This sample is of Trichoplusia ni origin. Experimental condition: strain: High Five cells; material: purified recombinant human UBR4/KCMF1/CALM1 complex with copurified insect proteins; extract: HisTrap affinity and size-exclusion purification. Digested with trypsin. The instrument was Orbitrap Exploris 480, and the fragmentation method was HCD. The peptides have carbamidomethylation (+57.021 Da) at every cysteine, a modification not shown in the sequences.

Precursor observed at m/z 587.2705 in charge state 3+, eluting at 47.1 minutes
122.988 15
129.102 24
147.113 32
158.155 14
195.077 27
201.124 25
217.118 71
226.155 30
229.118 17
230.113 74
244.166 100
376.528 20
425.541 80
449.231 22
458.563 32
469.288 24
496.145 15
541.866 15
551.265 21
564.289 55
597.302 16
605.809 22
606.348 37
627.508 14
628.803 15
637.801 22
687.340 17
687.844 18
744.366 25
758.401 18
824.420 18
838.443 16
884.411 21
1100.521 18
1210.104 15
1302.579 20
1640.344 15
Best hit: TQVEDSPCVFHDKPT
Match confidence: highly likely, 90%
Matched intensity: 22%
Measured neutral mass: 1758.790 Da
Residues whose order the peaks leave open: T1-Q2, V3-E4, D5-S6, P7-V9, H11-K13, P14-T15
Peak identities: 230.113 (b2); 217.118 (y2); 744.366 (y6); 1302.579 (y11); 1100.521 (y9); 597.302 (y5)